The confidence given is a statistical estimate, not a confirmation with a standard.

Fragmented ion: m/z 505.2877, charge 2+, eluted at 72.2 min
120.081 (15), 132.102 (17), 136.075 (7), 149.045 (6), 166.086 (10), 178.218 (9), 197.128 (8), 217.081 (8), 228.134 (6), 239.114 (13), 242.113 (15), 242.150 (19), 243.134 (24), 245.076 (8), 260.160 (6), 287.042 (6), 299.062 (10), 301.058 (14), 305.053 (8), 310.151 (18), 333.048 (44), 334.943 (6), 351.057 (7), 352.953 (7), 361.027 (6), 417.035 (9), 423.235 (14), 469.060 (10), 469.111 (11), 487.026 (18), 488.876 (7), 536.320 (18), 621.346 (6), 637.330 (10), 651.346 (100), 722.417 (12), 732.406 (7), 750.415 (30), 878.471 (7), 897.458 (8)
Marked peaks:
y1: 132.10
y2: 260.16
b2: 239.11
b3: 310.15
b4: 423.24
b5: 536.32
b6: 651.35
b7: 750.42
b8: 878.47
y2-H2O: 242.15
y2-NH3: 243.13
b7-H2O: 732.41
a7: 722.42
internal VQ: 228.13
ID: THALLDVQL
Certainty: 99%
Runners-up: none found
Modified residues: none
Elemental formula: C45H76N12O14
Theoretical neutral mass: 1008.5604 Da
Precursor mass error: +0.4 ppm
Matched intensity: 52%
From protein: Caspase recruitment domain-containing protein 14 (CARD14, Q9BXL6)
Protein's organism: Homo sapiens
Neutral mass: 1008.561 Da
Order not fixed by the main ion series: T1-H2

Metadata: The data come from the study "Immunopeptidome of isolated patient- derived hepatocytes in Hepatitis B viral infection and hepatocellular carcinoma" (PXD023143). Material from Homo sapiens was analysed. The sample: extract: HLA-I bound peptides (immunoprecipitation). These peptides were analyzed without prior protease digestion. Setup: Orbitrap Fusion Lumos, HCD.